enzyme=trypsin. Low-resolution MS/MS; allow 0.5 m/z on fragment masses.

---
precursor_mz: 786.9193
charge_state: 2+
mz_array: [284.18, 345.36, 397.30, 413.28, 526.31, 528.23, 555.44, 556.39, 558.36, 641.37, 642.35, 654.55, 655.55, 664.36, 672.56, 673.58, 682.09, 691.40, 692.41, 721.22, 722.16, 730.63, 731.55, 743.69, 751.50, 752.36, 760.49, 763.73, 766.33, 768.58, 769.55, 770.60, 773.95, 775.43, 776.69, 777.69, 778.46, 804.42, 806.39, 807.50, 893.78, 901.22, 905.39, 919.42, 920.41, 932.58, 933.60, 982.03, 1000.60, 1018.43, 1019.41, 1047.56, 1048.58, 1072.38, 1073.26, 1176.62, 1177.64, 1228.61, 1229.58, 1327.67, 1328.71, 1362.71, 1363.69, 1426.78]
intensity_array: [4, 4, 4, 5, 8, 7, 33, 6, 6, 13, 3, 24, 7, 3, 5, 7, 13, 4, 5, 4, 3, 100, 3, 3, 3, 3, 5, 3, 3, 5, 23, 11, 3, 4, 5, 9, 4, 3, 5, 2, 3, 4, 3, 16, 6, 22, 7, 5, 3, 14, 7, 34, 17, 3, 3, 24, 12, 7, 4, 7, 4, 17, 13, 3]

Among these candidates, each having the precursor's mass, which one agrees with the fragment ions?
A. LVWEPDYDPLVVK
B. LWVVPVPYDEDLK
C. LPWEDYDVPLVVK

Best fit: C
How many b and y ions does each candidate match? 8 for A, 2 for B and 19 for C.

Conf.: almost certain, 99%
Fragment ions: y3 345.36 | b3 397.30 | b4 526.31 | y5 555.44 | y5 iso1 556.39 | b5 641.37 | b5 iso1 642.35 | y6 654.55 | y6 iso1 655.55 | y11++ 682.09 | y12++ 730.63 | y7-H2O 751.50 | y7 769.55 | y7 iso1 770.60 | precursor-H2O++ 777.69 | b6 804.42 | b7 919.42 | b7 iso1 920.41 | y8 932.58 | y8 iso1 933.60 | b8-H2O 1000.60 | b8 1018.43 | b8 iso1 1019.41 | y9 1047.56 | y9 iso1 1048.58 | y10 1176.62 | y10 iso1 1177.64 | b10 1228.61 | b10 iso1 1229.58 | b11 1327.67 | b11 iso1 1328.71 | y11 1362.71 | y11 iso1 1363.69 | b12 1426.78